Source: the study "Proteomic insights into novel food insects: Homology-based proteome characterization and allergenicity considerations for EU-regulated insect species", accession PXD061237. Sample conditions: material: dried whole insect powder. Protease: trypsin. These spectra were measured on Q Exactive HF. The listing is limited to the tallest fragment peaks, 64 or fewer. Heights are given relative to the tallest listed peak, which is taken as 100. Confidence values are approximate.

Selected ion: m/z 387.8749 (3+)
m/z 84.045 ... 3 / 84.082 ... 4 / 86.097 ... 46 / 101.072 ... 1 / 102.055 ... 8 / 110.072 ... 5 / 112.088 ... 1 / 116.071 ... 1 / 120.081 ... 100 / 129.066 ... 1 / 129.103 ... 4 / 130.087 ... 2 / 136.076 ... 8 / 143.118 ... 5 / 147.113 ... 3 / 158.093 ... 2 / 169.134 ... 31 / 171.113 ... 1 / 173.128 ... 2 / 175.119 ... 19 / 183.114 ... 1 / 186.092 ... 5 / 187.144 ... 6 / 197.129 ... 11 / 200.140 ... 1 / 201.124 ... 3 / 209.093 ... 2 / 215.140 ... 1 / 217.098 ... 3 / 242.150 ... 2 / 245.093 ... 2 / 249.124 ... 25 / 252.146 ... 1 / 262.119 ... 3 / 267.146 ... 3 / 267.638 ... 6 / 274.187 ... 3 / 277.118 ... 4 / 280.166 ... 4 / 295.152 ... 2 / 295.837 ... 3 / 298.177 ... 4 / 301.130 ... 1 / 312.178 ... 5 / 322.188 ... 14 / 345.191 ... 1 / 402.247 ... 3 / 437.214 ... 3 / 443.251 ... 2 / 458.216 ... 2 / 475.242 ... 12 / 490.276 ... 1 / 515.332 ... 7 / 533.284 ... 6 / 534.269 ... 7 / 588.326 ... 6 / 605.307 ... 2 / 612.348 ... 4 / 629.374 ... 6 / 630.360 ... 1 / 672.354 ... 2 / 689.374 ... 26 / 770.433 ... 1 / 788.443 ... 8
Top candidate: FEPVTIYHR
Reliability: 99%
Formula: C55H80N14O14
Precursor error: +4.3 ppm
Intensity explained: 77%
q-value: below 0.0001
Protein match: Juvenile hormone binding protein (Q94607)
Matched peaks: 175.119 [y1], 312.178 [y2], 475.242 [y3], 588.326 [y4], 689.374 [y5], 345.191 [y5++], 788.443 [y6], 443.251 [y7++], 295.837 [y7+++], 277.118 [b2], 158.093 [y1-NH3], 295.152 [y2-NH3], 458.216 [y3-NH3], 672.354 [y5-NH3], 770.433 [y6-H2O], 249.124 [a2], 169.134 [int PV-CO], 173.128 [int VT-CO], 183.114 [int VT-H2O], 187.144 [int TI-CO], 197.129 [int PV], 201.124 [int VT], 215.140 [int TI], 280.166 [int PVT-H2O], 298.177 [int PVT], 301.130 [int YH], 84.045 [imm(E-H2O)], 86.097 [imm(L/I)], 102.055 [imm(E)], 110.072 [imm(H)], 112.088 [imm(R-NH3)], 120.081 [imm(F)], 136.076 [imm(Y)]